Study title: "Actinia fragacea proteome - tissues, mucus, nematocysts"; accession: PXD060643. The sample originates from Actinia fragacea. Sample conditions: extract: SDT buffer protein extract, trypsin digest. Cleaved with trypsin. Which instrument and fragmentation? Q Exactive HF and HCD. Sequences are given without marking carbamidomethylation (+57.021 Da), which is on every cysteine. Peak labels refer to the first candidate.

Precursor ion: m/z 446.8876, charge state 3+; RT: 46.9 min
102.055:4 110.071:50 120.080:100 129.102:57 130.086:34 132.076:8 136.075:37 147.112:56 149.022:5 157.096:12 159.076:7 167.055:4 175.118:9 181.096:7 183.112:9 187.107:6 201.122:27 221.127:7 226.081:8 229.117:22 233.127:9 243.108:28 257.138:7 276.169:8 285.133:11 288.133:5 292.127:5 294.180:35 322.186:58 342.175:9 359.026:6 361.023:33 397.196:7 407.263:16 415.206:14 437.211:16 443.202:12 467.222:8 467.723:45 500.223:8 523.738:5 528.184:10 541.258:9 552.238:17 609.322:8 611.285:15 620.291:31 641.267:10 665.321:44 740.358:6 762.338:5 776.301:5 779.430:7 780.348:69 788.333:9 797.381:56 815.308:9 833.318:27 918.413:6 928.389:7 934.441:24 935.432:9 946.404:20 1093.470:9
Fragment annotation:
  110.071 H immonium
  120.080 F immonium
  129.102 a2
  130.086 y1-NH3
  147.112 y1
  157.096 b2
  159.076 int(GT)
  201.122 int(DL-CO)
  229.117 int(DL)
  257.138 int(FH-CO)
  276.169 y2-H2O
  285.133 int(FH)
  294.180 y2
  407.263 y3
  443.202 int(GTFH)
  467.723 y8 2+
  541.258 y9 2+
  609.322 y5
  611.285 y11-H2O 2+
  620.291 y11 2+
  740.358 y6
  797.381 y7
  934.441 y8
Candidates, best first:
1) VGTFHGMSDLFK: 99%
Mass error: -2.1 ppm | Share of listed intensity explained: 53% | Backbone bonds with an ion: 10 of 11 | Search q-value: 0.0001 | Measured neutral mass: 1337.641 Da | Residues whose order the peaks leave open: S8-D9